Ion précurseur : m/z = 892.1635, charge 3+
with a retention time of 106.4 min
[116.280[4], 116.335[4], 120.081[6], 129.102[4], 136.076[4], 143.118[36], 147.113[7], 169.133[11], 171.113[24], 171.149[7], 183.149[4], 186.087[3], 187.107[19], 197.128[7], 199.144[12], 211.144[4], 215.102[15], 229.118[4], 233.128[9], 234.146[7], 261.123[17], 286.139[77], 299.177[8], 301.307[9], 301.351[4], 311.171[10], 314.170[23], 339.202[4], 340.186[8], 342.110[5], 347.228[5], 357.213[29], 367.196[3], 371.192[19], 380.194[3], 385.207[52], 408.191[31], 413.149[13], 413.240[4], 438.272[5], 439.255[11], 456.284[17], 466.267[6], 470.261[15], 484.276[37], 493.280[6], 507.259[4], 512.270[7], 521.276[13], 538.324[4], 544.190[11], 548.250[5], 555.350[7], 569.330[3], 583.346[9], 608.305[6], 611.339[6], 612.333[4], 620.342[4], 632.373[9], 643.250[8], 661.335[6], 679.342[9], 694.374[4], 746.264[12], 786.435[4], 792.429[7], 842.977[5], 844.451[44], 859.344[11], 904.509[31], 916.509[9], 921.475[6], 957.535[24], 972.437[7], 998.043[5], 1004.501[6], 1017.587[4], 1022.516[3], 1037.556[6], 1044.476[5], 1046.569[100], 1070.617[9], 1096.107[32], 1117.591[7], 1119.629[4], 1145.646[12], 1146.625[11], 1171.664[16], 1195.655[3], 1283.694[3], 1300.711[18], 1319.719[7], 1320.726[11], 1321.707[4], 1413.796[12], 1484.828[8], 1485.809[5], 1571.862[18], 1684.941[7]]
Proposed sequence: GIDVVVPYFISALETILPDRELSK
Confidence in the match: 0.99
PTMs: none
Error: +2.1 ppm
Share of listed intensity explained: 74%
Bond coverage: 20 of 23
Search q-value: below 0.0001
Protein's organism: Mus musculus
Fragment assignments: 147.11 is y1, 234.15 is y2, 347.23 is y3, 632.37 is y5, 844.45 is y7, 957.54 is y8, 1070.62 is y9, 1171.66 is y10, 1300.71 is y11, 1413.80 is y12, 1484.83 is y13, 1571.86 is y14, 786.44 is y14^2, 1684.94 is y15, 842.98 is y15^2, 916.51 is y16^2, 998.04 is y17^2, 1046.57 is y18^2, 1096.11 is y19^2, 1145.65 is y20^2, 171.11 is b2, 286.14 is b3, 385.21 is b4, 484.28 is b5, 583.35 is b6, 129.10 is y1-H2O, 470.26 is y8-H2O^2, 1283.69 is y11-NH3, 1037.56 is y18-H2O^2, 367.20 is b4-H2O, 466.27 is b5-H2O, 1485.81 is b14-H2O, 143.12 is a2, 357.21 is a4, 456.28 is a5, 555.35 is a6, 169.13 is internal VP-CO, 171.15 is internal VV-CO, 183.15 is internal LP-CO, 187.11 is internal DV-CO, 197.13 is internal VP, 199.14 is internal VV, 211.14 is internal LP, 215.10 is internal DV, 229.12 is internal ID, 233.13 is internal PY-CO, 261.12 is internal PY, 314.17 is internal DVV, 408.19 is internal PYF, 413.24 is internal DVVV, 439.26 is internal ILPD, 507.26 is internal VPYF, 521.28 is internal PYFI, 608.31 is internal PYFIS, 679.34 is internal PYFISA, 120.08 is imm F, 136.08 is imm Y

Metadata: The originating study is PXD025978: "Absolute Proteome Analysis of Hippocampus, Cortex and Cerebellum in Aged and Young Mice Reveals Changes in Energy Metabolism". The sample was taken from Mus musculus. Proteins were cut into peptides with trypsin. Mass spectrometer: Q Exactive HF. Fragmentation method: HCD.